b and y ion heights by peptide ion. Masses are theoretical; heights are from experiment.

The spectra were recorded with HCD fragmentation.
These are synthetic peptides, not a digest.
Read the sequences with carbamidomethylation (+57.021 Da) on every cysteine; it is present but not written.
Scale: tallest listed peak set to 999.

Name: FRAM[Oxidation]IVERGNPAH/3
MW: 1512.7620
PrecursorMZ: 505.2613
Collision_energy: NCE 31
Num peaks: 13
156.077 999 y1
227.114 30 y2
304.177 20 b2
324.167 40 y3
326.170 20 y6++
495.231 10 y5
510.276 20 b8++
522.249 20 b4
595.809 390 b10++
605.803 20 y11++
635.333 20 b5
644.335 50 b11++
679.854 919 b12++

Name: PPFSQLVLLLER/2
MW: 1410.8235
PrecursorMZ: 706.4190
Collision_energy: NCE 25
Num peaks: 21
175.119 240 y1
195.113 50 b2
304.162 40 y2
342.181 70 b3
417.246 40 y3
429.213 90 b4
530.330 50 y4
557.272 60 b5
609.366 60 y10++
643.414 120 y5
657.893 999 y11++
670.356 60 b6
742.482 140 y6
769.424 70 b7
855.566 160 y7
983.625 80 y8
995.592 60 b9
1070.657 120 y9
1108.677 40 b10
1217.725 110 y10
1237.719 100 b11

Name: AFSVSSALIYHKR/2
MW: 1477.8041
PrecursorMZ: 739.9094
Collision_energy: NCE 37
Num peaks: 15
175.119 400 y1
219.113 529 b2
303.214 110 y2
306.145 370 b3
440.273 180 y3
450.774 40 y7++
537.806 60 y9++
603.336 400 y4
716.420 340 y5
829.504 330 y6
900.541 290 y7
987.573 430 y8
1074.605 999 y9
1173.674 130 y10
1260.706 320 y11

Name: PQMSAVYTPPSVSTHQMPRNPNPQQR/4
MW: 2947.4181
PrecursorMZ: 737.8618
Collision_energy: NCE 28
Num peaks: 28
175.119 20 y1
226.119 200 b2
357.159 60 b3
444.191 30 b4
501.585 10 y12+++
515.228 60 b5
528.289 10 y4
553.794 20 y9++
597.301 30 y15+++
614.297 170 b6
619.315 40 y10++
658.662 110 y17+++
683.344 30 y11++
691.013 999 y18+++
724.696 50 y19+++
737.354 529 b20+++
739.385 20 y6
751.873 40 y12++
777.360 70 b7
802.397 30 y13++
845.913 100 y14++
878.408 70 b8
895.447 60 y15++
938.963 70 y16++
987.490 400 y17++
1036.016 470 y18++
1086.540 40 y19++
1168.072 50 y20++

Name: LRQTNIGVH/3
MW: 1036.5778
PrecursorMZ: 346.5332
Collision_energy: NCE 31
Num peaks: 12
156.077 999 y1
199.629 20 b3++
255.145 70 y2
270.192 140 b2
307.174 20 b5++
312.167 380 y3
398.251 70 b3
425.251 100 y4
462.754 20 y8++
499.299 130 b4
539.294 20 y5
613.342 290 b5